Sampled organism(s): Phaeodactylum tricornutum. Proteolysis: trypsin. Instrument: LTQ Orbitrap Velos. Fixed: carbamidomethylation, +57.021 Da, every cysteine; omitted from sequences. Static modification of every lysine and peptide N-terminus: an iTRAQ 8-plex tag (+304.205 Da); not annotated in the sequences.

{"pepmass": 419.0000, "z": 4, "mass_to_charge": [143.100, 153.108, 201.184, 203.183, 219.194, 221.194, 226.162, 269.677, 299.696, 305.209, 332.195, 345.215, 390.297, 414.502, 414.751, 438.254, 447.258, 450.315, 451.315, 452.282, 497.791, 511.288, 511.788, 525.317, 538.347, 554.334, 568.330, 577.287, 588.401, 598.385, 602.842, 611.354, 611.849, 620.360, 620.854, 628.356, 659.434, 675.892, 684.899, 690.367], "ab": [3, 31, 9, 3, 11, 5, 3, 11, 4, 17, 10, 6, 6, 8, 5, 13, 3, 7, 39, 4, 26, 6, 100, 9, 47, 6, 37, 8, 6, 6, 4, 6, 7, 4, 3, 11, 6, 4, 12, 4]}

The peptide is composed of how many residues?
Length: 8 residues.

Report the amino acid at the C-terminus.
Lysine, written K.

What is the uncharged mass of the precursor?
The value is 1671.971 Da, the product of (m/z − 1.00728) and 4.

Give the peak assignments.
451.315,y1
226.162,y1^2
538.347,y2
269.677,y2^2
628.356,y7^2
345.215,b3^2
438.254,b4^2
511.788,b5^2
568.330,b6^2
611.849,b7^2
602.842,b7-H2O^2
390.297,a1
414.502,p-H2O^4
414.751,p-NH3^4
305.209,intact tag

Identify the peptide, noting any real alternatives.
IDRWFLSK
Match probability: 0.90